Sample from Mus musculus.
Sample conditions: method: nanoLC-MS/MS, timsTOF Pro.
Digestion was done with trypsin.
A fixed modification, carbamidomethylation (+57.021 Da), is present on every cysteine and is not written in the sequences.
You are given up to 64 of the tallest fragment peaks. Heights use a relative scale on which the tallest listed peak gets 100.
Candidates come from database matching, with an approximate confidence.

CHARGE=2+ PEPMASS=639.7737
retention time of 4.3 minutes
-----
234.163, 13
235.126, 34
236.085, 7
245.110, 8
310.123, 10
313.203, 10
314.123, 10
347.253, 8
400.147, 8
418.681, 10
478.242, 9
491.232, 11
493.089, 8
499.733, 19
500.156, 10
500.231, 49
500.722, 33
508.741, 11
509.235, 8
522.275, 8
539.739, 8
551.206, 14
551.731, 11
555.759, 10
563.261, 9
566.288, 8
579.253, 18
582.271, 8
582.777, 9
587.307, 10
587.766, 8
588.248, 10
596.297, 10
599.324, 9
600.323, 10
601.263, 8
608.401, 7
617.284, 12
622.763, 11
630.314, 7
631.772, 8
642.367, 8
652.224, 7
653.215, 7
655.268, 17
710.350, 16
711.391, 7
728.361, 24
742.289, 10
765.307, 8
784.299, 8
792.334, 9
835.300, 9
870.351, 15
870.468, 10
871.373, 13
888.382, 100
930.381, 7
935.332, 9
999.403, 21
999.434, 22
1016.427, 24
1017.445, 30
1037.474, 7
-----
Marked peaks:
  599.324 y5
  728.361 y6
  888.382 y7
  1016.427 y8
  582.271 y9++
  710.350 y6-H2O
  871.373 y7-NH3
  999.434 y8-NH3
  499.733 y8-H2O++
  582.777 y9++ isotope
Proposed peptide: DFQCEDHISK
Assignment confidence: 99%
Lower-ranked matches: none in contention
Formula: C53H79N15O20S; Monoisotopic mass: 1277.5347 Da; Error: -1.4 ppm; Intensity explained: 28%; From protein: G kinase-anchoring protein 1 (Gkap1, Q9JMB0); Residues: 183-192; Neutral mass: 1277.533 Da; Order taken from the database: D6-K10